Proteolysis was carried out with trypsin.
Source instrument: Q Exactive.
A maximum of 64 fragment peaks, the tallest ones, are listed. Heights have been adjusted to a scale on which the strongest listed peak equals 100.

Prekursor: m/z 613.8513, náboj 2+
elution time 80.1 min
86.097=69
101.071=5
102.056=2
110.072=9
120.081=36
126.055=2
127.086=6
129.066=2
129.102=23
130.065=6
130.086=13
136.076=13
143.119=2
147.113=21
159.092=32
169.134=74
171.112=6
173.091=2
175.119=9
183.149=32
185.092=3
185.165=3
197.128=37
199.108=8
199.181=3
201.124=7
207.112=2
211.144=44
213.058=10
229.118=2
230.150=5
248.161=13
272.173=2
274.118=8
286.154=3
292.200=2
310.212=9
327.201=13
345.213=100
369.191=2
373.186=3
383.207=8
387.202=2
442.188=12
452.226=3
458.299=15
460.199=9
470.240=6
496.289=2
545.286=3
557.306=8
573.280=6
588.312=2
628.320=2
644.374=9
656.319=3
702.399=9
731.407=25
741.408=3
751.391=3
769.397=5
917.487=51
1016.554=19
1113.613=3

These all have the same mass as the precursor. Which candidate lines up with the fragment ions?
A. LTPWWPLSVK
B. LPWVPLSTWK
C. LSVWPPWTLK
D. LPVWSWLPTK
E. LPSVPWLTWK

Option D.

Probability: 99%
Peak labels: 86.097 [L/I immonium], 129.102 [y1-H2O], 130.086 [y1-NH3], 147.113 [y1], 159.092 [W immonium], 169.134 [internal-PV-CO], 171.112 [internal-PT-CO], 183.149 [a2], 197.128 [internal-PV], 199.108 [internal-PT], 211.144 [b2], 230.150 [y2-H2O], 248.161 [y2], 274.118 [internal-WS], 286.154 [internal-VW], 292.200 [b3-H2O], 310.212 [b3], 327.201 [y3-H2O], 345.213 [y3], 369.191 [internal-SWL-H2O], 373.186 [internal-VWS], 383.207 [internal-PVW], 387.202 [internal-SWL], 442.188 [internal-WSW-H2O], 458.299 [y4], 460.199 [internal-WSW], 470.240 [internal-PVWS], 496.289 [b4], 557.306 [y9(2+)], 573.280 [internal-WSWL], 644.374 [y5], 656.319 [internal-PVWSW], 731.407 [y6], 741.408 [a6], 751.391 [b6-H2O], 769.397 [b6], 917.487 [y7], 1016.554 [y8], 1113.613 [y9]